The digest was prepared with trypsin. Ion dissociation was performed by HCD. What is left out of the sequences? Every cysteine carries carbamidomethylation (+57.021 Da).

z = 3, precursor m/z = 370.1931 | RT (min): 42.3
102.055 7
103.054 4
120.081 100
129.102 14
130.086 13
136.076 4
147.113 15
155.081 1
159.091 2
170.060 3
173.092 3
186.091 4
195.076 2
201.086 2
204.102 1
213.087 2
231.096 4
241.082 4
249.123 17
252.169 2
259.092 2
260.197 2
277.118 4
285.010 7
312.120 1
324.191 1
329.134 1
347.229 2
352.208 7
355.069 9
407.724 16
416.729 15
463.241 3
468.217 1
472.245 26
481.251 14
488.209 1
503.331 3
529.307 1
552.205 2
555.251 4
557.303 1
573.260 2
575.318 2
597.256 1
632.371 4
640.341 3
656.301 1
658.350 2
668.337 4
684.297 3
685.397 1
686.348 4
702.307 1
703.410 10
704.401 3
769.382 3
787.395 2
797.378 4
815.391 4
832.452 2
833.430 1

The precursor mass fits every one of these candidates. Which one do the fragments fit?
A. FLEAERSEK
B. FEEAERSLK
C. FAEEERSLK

Selected: B, FEEAERSLK.

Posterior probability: 99%
Peak identities:
* 102.055 = Imm-E
* 120.081 = Imm-F
* 129.102 = y(1)-H2O+
* 130.086 = y(1)-NH3+
* 147.113 = y(1)+
* 173.092 = internal EA-CO
* 201.086 = internal EA
* 231.096 = internal EE-CO
* 241.082 = internal EE-H2O
* 249.123 = a(2)+
* 252.169 = y(4)++
* 259.092 = internal EE
* 260.197 = y(2)+
* 277.118 = b(2)+
* 347.229 = y(3)+
* 352.208 = y(6)++
* 407.724 = y(7)-H2O++
* 416.729 = y(7)++
* 472.245 = y(8)-H2O++
* 481.251 = y(8)++
* 503.331 = y(4)+
* 632.371 = y(5)+
* 685.397 = y(6)-H2O+
* 703.410 = y(6)+
* 832.452 = y(7)+